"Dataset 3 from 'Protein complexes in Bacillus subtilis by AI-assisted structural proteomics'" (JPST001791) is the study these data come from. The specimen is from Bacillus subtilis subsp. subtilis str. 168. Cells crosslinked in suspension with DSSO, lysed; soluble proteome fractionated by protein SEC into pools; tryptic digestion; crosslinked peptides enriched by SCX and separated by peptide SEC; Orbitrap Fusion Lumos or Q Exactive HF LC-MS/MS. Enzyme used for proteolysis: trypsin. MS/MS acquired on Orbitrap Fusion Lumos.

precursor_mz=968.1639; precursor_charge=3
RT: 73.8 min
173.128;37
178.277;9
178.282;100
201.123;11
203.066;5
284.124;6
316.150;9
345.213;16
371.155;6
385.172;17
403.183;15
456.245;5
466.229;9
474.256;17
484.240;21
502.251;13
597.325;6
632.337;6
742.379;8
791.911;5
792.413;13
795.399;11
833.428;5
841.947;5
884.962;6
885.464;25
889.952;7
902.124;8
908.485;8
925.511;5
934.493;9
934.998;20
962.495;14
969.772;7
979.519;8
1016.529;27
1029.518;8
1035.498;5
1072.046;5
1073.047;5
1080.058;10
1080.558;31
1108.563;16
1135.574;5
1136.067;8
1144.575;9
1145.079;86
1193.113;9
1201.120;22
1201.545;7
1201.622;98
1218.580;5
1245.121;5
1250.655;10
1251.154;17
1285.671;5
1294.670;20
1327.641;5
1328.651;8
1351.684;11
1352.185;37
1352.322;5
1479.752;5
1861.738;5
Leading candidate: SIDSVIEQYVSVVRPMHNQFVEPTK [very strong, 99%]
PTMs: none | Formula: C129H204N34O40S | Theoretical neutral mass: 2901.4695 Da | Error: +0.1 ppm | Share of listed intensity explained: 33% | Cleavages seen: 14 of 24 | Source protein: Uridine kinase (udk, O32033) | Taxon: Bacillus subtilis | Neutral mass: 2901.470 Da
Matched peaks: [(345.213, "y3"), (474.256, "y4"), (962.495, "y8"), (1327.641, "y11"), (742.379, "y12 2+"), (791.911, "y13 2+"), (884.962, "y15 2+"), (934.493, "y16 2+"), (1080.058, "y18 2+"), (1144.575, "y19 2+"), (1201.120, "y20 2+"), (1250.655, "y21 2+"), (1351.684, "y23 2+"), (201.123, "b2"), (316.150, "b3"), (403.183, "b4"), (502.251, "b5"), (1035.498, "b9"), (456.245, "y4-H2O"), (1135.574, "y19-H2O 2+"), (1136.067, "y19-NH3 2+"), (385.172, "b4-H2O"), (484.240, "b5-H2O"), (597.325, "b6-H2O"), (173.128, "a2"), (1251.154, "y21 2+ iso1"), (1328.651, "y11 iso1")]